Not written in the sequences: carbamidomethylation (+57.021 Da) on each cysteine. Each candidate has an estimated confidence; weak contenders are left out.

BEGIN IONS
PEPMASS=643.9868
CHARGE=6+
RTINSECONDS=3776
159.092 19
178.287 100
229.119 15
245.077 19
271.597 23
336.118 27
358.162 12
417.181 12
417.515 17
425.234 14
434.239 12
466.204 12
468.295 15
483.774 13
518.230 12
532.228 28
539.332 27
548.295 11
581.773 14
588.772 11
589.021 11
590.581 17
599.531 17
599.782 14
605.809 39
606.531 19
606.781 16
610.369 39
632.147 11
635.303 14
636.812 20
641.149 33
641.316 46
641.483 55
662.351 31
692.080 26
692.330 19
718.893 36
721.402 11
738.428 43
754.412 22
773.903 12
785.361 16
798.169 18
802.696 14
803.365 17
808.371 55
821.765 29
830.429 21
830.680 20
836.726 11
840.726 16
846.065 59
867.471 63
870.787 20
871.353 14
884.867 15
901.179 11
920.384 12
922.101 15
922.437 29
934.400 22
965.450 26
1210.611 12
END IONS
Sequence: MS[Dehydrated]M[Oxidation]GHEVVGHWFNEEVKENLALLDEVEQAAHALK 0.45; M[Oxidation]S[Dehydrated]MGHEVVGHWFNEEVKENLALLDEVEQAAHALK 0.25; M[Oxidation]SMGHE[Dehydrated]VVGHWFNEEVKENLALLDEVEQAAHALK 0.10
Protein: UPF0231 protein YacL (yacL, P0A8E6)
Position in protein: 17-50
Species: Escherichia coli
Peak annotations (best match): 867.471 [y8], 846.065 [b22+++], 641.483 [precursor-NH3^6 2nd isotope], 808.371 [b21+++], 641.316 [precursor-NH3^6 isotope], 738.428 [y7], 605.809 [y11++], 610.369 [y6], 718.893 [y13++], 641.149 [precursor-NH3^6], 662.351 [y12++], 821.765 [y22+++], 922.437 [b24+++ isotope], 532.228 [b10++], 539.332 [y5], 336.118 [b6++], 271.597 [b5++], 934.400 [b16++], 754.412 [y14++], 870.787 [y23+++], 159.092 [immonium W], 245.077 [internal DE], 417.515 [b11+++ isotope], 884.867 [b15++], 468.295 [y4], 229.119 [internal EV], 922.101 [b24+++], 425.234 [y8-H2O++], 483.774 [y9++], 434.239 [y8++], 1210.611 [y11], 417.181 [b11+++], 466.204 [b12+++], 358.162 [internal EEV], 721.402 [y7-NH3], 548.295 [y10++]

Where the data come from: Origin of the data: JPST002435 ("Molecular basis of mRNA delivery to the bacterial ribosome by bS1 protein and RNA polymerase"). Material from Escherichia coli was analysed. Conditions of this sample: fraction: peptide SEC fraction 5. Peptides were generated by digestion with trypsin. Peptides were fragmented with HCD and the spectra were recorded on Orbitrap Fusion Lumos.